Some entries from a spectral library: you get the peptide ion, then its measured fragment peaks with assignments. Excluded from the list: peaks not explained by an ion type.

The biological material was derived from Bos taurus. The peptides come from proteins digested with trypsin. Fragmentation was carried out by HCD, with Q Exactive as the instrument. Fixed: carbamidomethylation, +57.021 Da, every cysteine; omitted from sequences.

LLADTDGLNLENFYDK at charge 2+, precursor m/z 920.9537
147.113 108 (y1)
199.181 999 (a2)
217.082 82 (internal DT)
227.175 819 (b2)
262.140 235 (y2)
279.097 93 (internal YD)
288.119 80 (internal ADT)
298.212 138 (b3)
300.155 106 (internal LAD)
413.238 135 (b4)
425.201 273 (y3)
572.277 186 (y4)
629.312 87 (b6)
686.320 380 (y5)
815.358 366 (y6)
928.442 279 (y7)
1042.486 634 (y8)
1212.589 573 (y10)
1327.620 350 (y11)
1428.667 297 (y12)
1543.701 306 (y13)
1597.706 89 (y14-NH3)
1614.731 503 (y14)
Probability correct: 99%